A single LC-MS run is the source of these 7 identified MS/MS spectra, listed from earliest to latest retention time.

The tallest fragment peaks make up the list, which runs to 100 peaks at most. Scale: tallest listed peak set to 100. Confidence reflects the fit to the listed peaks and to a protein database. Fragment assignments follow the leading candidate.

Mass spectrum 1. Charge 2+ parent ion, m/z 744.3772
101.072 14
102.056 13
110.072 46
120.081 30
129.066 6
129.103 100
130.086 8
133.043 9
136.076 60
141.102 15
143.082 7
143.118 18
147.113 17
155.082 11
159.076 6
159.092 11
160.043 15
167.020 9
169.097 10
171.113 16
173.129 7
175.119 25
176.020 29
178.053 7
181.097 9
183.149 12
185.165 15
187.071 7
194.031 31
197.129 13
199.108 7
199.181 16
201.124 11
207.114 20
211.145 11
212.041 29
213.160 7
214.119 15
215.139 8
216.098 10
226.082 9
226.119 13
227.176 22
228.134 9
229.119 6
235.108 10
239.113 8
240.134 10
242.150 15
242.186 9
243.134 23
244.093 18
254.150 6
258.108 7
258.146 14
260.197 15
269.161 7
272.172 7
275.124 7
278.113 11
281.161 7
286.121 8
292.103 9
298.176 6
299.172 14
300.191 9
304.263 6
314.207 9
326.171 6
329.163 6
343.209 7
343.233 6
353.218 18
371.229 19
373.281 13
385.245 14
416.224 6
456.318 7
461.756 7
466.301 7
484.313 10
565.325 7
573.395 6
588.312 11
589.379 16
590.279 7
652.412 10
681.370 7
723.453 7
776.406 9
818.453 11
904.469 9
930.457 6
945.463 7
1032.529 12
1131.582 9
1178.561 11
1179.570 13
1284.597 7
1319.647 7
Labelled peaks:
  175.119 y1 +R
  776.406 y6
  904.469 y7 +Q
  1032.529 y8 +Q
  1319.647 y11 +GMV
  169.097 b2 +AP
  226.119 b3 +G
  141.102 a2
  101.072 imm Q
  133.043 imm C(cam)
Sequences that fit:
#1 APGMVQQIQTVC[+57.0215]R | fairly confident
PTMs: carbamidomethylation on C12
Calculated monoisotopic mass: 1486.7385 Da
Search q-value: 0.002
Termini: one end was not made by the enzyme
Order not fixed by the main ion series: A1-P2, M4-V5, I8-C12

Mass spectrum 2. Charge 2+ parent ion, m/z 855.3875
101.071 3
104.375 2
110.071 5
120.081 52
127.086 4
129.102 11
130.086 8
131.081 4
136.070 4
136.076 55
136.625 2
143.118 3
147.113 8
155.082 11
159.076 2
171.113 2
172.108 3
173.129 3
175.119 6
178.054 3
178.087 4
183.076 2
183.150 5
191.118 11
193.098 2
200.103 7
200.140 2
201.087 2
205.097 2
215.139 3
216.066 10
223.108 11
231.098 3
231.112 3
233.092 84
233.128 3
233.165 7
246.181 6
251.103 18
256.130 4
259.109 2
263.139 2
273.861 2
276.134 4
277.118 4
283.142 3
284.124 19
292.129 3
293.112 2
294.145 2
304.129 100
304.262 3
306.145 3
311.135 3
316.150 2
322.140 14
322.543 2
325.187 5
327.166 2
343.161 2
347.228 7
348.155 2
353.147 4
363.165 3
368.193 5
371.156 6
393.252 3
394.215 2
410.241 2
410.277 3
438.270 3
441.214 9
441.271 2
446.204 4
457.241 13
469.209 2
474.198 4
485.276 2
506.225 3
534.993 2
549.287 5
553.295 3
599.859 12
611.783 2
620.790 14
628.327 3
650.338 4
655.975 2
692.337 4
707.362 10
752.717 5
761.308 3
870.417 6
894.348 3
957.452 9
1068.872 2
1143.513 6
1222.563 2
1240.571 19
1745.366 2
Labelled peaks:
  147.113 y1 +K
  246.181 y2 +V
  347.228 y3 +T
  549.287 y5 +SD
  650.338 y6 +T
  707.362 y7 +G
  870.417 y8 +Y
  957.452 y9 +S
  1143.513 y11 +GE
  1240.571 y12 +P
  620.790 y12++
  251.103 b2 +YS
  322.140 b3 +A
  469.209 b4 +F
  129.102 y1-H2O
  130.086 y1-NH3
  1222.563 y12-H2O
  611.783 y12-H2O++
  233.092 b2-H2O
  304.129 b3-H2O
  223.108 a2
  294.145 a3
  441.214 a4
  127.086 internal-PG-CO
  131.081 internal-SA-CO
  155.082 internal-PG
  159.076 internal-SA
  284.124 internal-PGE
  306.145 internal-SAF
  316.150 internal-DTV
  371.156 internal-PGES
  120.081 imm F
  136.076 imm Y
Sequences that fit:
#1 YSAFPGESYGTSDTVK selected as M+1 | confident
PTMs: none
Calculated monoisotopic mass: 1707.7628 Da
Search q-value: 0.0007
Species: Macrostomum lignano
Order not fixed by the main ion series: Y1-S2, G6-E7, S12-D13

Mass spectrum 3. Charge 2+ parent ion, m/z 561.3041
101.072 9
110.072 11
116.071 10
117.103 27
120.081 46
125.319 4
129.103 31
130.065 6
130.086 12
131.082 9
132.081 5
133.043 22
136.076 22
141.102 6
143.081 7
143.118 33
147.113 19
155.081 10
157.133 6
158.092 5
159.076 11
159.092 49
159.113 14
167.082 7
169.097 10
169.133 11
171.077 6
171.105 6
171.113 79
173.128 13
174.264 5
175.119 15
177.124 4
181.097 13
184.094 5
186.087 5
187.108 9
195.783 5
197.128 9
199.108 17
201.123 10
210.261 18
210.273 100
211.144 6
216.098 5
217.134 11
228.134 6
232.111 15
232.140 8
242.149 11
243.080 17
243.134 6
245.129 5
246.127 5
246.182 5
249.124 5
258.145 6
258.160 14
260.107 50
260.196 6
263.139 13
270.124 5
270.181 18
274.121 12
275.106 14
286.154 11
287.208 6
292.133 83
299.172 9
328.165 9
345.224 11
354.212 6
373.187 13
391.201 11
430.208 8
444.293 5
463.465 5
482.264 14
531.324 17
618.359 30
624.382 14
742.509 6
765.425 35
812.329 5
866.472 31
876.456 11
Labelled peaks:
  175.119 y1 +R
  232.140 y2 +G
  345.224 y3 +I
  444.293 y4 +V
  531.324 y5 +S
  618.359 y6 +S
  765.425 y7 +F
  866.472 y8 +T
  482.264 y9++ +P
  159.076 b2 +AS
  158.092 y1-NH3
  131.082 a2
  228.134 a3
  120.081 imm F
Sequences that fit:
#1 ASPTFSSVIGR | fairly confident
PTMs: none
Calculated monoisotopic mass: 1120.5877 Da
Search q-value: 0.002
Termini: one end was not made by the enzyme
Order not fixed by the main ion series: A1-S2

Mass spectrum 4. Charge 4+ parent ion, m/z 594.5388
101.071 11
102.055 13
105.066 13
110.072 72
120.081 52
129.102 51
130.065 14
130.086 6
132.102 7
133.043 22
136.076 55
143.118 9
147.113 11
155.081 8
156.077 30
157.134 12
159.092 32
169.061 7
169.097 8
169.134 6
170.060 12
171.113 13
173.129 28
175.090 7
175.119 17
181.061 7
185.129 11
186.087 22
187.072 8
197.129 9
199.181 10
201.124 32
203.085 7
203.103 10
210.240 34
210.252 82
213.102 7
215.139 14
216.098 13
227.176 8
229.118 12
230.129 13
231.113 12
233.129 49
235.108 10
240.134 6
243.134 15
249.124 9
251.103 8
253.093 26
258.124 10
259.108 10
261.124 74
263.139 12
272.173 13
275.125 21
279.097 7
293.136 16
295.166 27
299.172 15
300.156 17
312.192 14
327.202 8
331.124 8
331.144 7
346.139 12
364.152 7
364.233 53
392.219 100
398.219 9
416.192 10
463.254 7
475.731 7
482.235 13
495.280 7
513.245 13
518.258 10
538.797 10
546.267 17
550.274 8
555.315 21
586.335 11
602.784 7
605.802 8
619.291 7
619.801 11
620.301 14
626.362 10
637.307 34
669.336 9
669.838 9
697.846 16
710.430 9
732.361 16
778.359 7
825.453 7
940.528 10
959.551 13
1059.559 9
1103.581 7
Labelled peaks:
  156.077 y1 +H
  293.136 y2 +H
  550.274 y5 +GTV
  637.307 y6 +S
  398.219 b3 +FLH
  513.245 b4 +D
  546.267 b10++
  619.801 b11++ +F
  669.336 b12++ +V
  697.846 b13++ +G
  275.125 y2-H2O
  619.291 y6-H2O
  110.072 imm H
  120.081 imm F
  133.043 imm C(cam)
  620.301 b11++ iso1
  669.838 b12++ iso1
Sequences that fit:
#1 FLHDPTSVHGFVGC[+57.0215]ALSGTVHH | fairly confident
PTMs: carbamidomethylation on C14
Calculated monoisotopic mass: 2374.1277 Da
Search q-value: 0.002
Termini: one end was not made by the enzyme
Order not fixed by the main ion series: F1-H3, P5-G10, C14-L16, G18-V20

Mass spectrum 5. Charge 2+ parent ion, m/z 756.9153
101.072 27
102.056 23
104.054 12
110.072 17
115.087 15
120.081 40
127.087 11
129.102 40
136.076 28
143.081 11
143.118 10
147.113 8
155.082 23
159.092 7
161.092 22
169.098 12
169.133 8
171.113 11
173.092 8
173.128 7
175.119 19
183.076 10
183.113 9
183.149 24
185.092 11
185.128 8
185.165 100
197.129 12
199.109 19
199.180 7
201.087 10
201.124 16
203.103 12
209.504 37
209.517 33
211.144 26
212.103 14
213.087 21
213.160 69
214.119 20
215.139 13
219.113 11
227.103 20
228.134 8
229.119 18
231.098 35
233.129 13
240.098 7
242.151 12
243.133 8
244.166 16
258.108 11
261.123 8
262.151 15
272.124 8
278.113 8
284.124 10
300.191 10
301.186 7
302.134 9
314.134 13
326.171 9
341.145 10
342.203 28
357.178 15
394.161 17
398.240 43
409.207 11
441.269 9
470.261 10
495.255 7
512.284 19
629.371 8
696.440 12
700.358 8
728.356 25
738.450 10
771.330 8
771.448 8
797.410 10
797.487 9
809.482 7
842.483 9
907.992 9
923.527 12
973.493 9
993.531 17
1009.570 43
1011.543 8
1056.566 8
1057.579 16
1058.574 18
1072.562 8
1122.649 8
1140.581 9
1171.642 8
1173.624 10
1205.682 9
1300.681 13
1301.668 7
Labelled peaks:
  161.092 y2 +AA
  973.493 y9
  1072.562 y10 +V
  1171.642 y11 +V
  1300.681 y12 +E
  213.160 b2 +LV
  342.203 b3 +E
  441.269 b4 +V
  696.440 b6 +VR
  797.487 b7 +T
  1009.570 b9 +PD
  1122.649 b10 +I
  143.081 y2-H2O
  272.124 y3-H2O
  1205.682 b11-H2O
  185.165 a2
  284.124 internal-TEA-H2O
  302.134 internal-TEA
  314.134 internal-TPD
  326.171 internal-PDI
  102.056 imm E
Sequences that fit:
#1 LVEVVRTPDITEAA | confident
PTMs: none
Calculated monoisotopic mass: 1511.8195 Da
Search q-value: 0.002
Termini: one end was not made by the enzyme
Order not fixed by the main ion series: L1-V2, P8-D9, T11-E12

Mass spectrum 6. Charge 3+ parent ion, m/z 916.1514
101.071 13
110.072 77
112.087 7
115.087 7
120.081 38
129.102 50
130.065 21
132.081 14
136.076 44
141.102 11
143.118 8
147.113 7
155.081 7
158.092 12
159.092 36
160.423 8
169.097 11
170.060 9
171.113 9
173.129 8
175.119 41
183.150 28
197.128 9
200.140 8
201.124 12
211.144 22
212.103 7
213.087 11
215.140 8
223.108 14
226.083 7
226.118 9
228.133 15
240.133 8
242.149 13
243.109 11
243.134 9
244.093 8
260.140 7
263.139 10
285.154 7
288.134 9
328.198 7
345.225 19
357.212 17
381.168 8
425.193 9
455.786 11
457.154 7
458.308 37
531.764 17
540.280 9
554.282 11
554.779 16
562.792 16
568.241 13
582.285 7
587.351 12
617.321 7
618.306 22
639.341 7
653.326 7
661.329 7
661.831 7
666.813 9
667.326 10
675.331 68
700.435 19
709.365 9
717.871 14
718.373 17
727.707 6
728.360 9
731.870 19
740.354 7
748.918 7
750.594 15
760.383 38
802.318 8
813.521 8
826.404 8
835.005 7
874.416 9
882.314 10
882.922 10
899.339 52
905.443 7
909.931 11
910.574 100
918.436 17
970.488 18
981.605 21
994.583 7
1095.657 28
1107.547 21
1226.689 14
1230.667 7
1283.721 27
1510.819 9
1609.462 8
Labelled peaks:
  175.119 y1 +R
  345.225 y3 +GL
  458.308 y4 +I
  587.351 y5 +E
  700.435 y6 +L
  813.521 y7 +L
  910.574 y8 +P
  455.786 y8++
  981.605 y9 +A
  1095.657 y10 +N
  1226.689 y11 +M
  1283.721 y12 +G
  1510.819 y14 +NL
  288.134 b2 +WT
  425.193 b3 +H
  728.360 b5 +FR
  970.488 b7 +IE
  1107.547 b8 +H
  554.282 b8++
  618.306 b9++ +Q
  675.331 b10++ +N
  731.870 b11++ +L
  760.383 b12++ +G
  882.922 b14++ +MN
  918.436 b15++ +A
  158.092 y1-NH3
  328.198 y3-NH3
  666.813 b10-NH3++
  874.416 b14-NH3++
  909.931 b15-NH3++
  260.140 a2
  141.102 internal-AP-CO
  143.118 internal-LG-CO
  169.097 internal-AP
  171.113 internal-LG
  183.150 internal-PL-CO
  200.140 internal-NL-CO
  211.144 internal-PL
  215.140 internal-IE-CO
  228.133 internal-NL
  243.109 internal-QN
  243.134 internal-IE
  285.154 internal-NLG
  101.071 imm Q
  110.072 imm H
  112.087 imm R-NH3
  120.081 imm F
  159.092 imm W
  554.779 b8++ iso1
Sequences that fit:
#1 WTHFRIEHQNLGMNAPLLEIGLR selected as M+1 | confident
PTMs: none
Calculated monoisotopic mass: 2744.4333 Da
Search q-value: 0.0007
Order not fixed by the main ion series: W1-T2, F4-R5, I6-E7, G21-L22

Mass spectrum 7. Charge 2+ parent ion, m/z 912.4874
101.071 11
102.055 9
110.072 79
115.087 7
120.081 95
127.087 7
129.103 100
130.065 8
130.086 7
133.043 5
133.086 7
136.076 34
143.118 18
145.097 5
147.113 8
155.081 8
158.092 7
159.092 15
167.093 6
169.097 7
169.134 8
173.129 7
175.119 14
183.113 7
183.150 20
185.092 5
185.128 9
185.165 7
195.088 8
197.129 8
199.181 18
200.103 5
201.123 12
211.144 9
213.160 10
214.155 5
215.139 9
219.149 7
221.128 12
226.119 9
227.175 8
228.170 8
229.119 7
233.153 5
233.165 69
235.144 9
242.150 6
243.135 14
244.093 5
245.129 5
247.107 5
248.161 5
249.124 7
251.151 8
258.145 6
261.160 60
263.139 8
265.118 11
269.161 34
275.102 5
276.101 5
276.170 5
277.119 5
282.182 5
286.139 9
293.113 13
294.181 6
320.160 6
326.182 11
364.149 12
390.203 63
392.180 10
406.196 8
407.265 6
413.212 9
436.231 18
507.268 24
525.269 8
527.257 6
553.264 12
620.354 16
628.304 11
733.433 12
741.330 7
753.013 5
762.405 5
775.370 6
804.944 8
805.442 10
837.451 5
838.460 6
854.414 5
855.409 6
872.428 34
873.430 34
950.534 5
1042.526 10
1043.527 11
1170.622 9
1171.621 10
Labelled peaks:
  269.161 y2 +HL
  326.182 y3 +G
  413.212 y4 +S
  527.257 y5 +N
  628.304 y6 +T
  775.370 y7 +F
  872.428 y8 +P
  1042.526 y10 +GL
  1170.622 y11 +K
  261.160 b2 +FL
  390.203 b3 +E
  553.264 b4 +Y
  837.451 b7 +VKG
  950.534 b8 +L
  251.151 y2-H2O
  854.414 y8-H2O
  855.409 y8-NH3
  233.165 a2
  525.269 a4
  167.093 internal-GH-CO
  183.150 internal-LP-CO
  195.088 internal-GH
  211.144 internal-LP
  215.139 internal-LE-CO
  221.128 internal-FT-CO
  228.170 internal-VK
  235.144 internal-YV-CO
  243.135 internal-LE
  245.129 internal-PF
  249.124 internal-FT
  263.139 internal-YV
  265.118 internal-EY-CO
  275.102 internal-EY-H2O
  293.113 internal-EY
  392.180 internal-EYV
  406.196 internal-LEY
  102.055 imm E
  110.072 imm H
  120.081 imm F
  136.076 imm Y
  838.460 b7 iso1
  873.430 y8 iso1
  1043.527 y10 iso1
  1171.621 y11 iso1
Sequences that fit:
#1 FLEYVKGLPFTNSGHL selected as M+2 | confident
PTMs: none
Calculated monoisotopic mass: 1820.9461 Da
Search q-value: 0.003
Order not fixed by the main ion series: F1-L2, H15-L16

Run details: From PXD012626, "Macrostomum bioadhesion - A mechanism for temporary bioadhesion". The biological source of the sample is Macrostomum lignano. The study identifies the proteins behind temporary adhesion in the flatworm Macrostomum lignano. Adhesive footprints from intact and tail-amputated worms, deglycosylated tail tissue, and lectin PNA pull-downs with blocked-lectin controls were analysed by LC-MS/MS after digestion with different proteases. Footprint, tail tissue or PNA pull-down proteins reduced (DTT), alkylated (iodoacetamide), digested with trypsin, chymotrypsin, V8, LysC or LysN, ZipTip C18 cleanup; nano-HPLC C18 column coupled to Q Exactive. Experimental condition: strain: DV1. enzyme=trypsin. Spectra from Q Exactive, fragmentation method HCD.